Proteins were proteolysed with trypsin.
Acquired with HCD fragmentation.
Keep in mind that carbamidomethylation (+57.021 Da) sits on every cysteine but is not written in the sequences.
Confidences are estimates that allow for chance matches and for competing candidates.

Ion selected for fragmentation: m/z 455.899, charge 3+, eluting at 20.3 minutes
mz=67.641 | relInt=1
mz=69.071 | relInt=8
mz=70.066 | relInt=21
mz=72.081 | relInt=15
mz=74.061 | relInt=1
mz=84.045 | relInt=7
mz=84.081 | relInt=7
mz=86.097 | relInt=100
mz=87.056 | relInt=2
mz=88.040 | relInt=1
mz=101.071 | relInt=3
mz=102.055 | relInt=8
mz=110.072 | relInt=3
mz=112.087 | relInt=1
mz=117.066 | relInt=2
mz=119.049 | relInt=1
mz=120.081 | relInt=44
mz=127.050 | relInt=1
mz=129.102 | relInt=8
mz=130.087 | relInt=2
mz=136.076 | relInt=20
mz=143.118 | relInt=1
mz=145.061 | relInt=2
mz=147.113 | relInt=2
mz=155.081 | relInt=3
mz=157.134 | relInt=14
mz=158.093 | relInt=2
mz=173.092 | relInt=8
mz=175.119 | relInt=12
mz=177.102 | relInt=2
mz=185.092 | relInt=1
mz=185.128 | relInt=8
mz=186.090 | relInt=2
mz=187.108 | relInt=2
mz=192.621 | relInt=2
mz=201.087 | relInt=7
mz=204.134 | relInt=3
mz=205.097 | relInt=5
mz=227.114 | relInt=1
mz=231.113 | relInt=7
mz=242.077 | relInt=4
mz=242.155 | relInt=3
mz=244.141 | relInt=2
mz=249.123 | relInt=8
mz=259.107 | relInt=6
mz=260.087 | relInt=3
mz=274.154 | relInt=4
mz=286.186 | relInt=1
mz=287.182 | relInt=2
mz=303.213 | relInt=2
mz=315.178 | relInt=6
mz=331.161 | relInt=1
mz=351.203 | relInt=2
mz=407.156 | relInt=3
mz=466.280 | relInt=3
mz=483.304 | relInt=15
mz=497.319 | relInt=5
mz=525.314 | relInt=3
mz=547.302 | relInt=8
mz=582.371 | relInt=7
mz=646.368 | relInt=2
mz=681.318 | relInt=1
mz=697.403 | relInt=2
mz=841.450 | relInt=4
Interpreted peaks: {"y1 +R": 175.119, "y2 +K": 303.213, "y4 +PM(ox)": 547.302, "y4++": 274.154, "y5 +V": 646.368, "b2 +IA": 185.128, "y1-NH3": 158.093, "y2-NH3": 286.186, "y4-CH4SO": 483.304, "y4-CH4SO++": 242.155, "y5-CH4SO": 582.371, "y5-NH3++": 315.178, "y6-CH4SO": 697.403, "y8-CH4SO": 841.450, "a2": 157.134, "internal-GS-CO": 117.066, "internal-GS-H2O": 127.050, "internal-GS": 145.061, "internal-AE-CO": 173.092, "internal-FG-CO": 177.102, "internal-AE": 201.087, "internal-FG": 205.097, "internal-GSD-H2O": 242.077, "internal-GSD": 260.087, "internal-FGSD": 407.156, "P immonium": 70.066, "V immonium": 72.081, "E-H2O immonium": 84.045, "K-NH3 immonium": 84.081, "L/I immonium": 86.097, "D immonium": 88.040, "E immonium": 102.055, "R-NH3 immonium": 112.087, "F immonium": 120.081}
Top hit: IAEFGSDVPM(ox)KR [probable]
Mods: oxidation on M10
Formula: C59H96N16O19S
Calculated mass: 1364.6758 Da
Matched intensity: 76%
Bonds covered: 5 of 11
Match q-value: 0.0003
Measured neutral mass: 1364.675 Da
Stretches of unproven order: I1-A2, E3-D7, P9-M10